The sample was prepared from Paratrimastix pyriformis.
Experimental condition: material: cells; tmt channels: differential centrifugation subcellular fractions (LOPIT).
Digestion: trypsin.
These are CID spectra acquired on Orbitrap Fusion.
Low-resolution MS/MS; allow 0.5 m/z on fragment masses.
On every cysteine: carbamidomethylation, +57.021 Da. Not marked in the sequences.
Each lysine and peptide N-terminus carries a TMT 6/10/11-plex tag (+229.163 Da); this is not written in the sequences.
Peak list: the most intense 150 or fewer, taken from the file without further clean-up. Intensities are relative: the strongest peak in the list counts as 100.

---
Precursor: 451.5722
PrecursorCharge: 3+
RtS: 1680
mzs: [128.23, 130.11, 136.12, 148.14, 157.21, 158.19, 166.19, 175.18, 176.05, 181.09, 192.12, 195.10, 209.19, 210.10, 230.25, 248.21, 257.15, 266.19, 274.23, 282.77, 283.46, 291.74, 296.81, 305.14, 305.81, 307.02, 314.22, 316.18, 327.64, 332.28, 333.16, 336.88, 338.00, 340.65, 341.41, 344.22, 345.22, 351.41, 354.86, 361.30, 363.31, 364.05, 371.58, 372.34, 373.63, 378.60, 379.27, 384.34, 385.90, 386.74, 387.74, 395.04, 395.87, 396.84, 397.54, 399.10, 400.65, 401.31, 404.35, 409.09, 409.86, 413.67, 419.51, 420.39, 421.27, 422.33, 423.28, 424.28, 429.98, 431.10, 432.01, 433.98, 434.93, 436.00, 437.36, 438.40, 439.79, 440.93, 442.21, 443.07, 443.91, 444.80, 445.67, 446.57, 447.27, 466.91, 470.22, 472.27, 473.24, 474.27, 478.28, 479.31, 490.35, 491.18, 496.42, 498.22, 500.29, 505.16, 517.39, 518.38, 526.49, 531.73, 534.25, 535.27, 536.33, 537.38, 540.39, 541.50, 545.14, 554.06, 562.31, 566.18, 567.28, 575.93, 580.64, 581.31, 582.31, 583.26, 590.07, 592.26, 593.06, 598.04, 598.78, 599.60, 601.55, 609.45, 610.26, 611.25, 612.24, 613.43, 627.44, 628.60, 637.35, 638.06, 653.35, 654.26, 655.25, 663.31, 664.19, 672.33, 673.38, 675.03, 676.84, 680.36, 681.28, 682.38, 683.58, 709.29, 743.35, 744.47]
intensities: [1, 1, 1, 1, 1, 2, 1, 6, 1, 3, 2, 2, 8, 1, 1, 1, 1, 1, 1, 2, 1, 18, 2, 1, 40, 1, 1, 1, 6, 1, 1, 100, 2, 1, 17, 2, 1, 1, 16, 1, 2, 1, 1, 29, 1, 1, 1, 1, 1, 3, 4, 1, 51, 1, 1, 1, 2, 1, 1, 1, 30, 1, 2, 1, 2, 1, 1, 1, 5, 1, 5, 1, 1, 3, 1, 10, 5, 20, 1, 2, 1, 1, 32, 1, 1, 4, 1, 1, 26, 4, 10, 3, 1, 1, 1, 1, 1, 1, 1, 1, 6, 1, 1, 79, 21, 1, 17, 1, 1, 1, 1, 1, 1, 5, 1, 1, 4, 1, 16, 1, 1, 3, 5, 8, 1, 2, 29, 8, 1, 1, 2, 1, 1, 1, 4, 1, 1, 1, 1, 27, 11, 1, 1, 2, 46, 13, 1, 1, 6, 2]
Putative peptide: NEHAHGGFVR [high]
Modifications: only the fixed ones; Monoisotopic mass: 1351.6948 Da; Mass error: -0.0 ppm; Intensity explained: 71%; Bond coverage: 9 of 9; From protein: VWFA domain-containing protein (PAPYR_6482, A0ABQ8UMG1); Location: 519-528; Order taken from the database: none
Assigned peaks: y1 at 175.18, y4 at 478.28, y5 at 535.27, y6 at 672.33, y6(2+) at 336.88, y7 at 743.35, y7(2+) at 372.34, y8(2+) at 440.93, b1 at 344.22, b2 at 473.24, b3 at 610.26, b3(2+) at 305.81, b4 at 681.28, b4(2+) at 341.41, b5(2+) at 409.86, b6(2+) at 438.40, b7(2+) at 466.91, b8(2+) at 540.39, b9(2+) at 590.07, a3 at 582.31, a4 at 653.35, precursor-H2O(3+) at 445.67, b2+i at 474.27, y4+i at 479.31, y5+i at 536.33, b3+i at 611.25, y6+i at 673.38, b4+i at 682.38, y7+i at 744.47